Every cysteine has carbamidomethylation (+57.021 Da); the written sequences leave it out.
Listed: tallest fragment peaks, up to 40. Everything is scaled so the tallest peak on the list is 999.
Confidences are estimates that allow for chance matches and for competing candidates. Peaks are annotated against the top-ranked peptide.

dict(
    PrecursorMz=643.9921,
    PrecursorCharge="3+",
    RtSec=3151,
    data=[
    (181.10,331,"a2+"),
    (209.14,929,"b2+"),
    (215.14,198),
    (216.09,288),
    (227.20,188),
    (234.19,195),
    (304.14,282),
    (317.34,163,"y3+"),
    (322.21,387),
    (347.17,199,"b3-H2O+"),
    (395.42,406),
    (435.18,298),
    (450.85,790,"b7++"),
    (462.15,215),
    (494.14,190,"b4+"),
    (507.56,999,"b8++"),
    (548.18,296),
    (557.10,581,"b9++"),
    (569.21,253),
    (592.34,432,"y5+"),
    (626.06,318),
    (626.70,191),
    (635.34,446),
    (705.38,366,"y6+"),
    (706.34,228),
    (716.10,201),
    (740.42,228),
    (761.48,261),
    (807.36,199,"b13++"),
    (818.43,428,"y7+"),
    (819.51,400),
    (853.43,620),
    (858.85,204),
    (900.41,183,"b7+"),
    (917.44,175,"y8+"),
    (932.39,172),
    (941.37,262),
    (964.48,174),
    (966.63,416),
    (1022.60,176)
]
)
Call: AHREDYQLVILCDAAR
Certainty: very high, 99%
Chemical formula: C82H132N26O26S
Precursor mass error: +0.9 ppm
Share of listed intensity explained: 45%
Cleavages seen: 8 of 15
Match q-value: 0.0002
Measured neutral mass: 1928.954 Da

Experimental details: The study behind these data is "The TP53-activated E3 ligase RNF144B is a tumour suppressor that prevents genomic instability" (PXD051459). The sample was obtained from Mus musculus. Digestion: trypsin. Acquired on Orbitrap Eclipse with HCD. Low-resolution MS/MS; allow 0.5 m/z on fragment masses.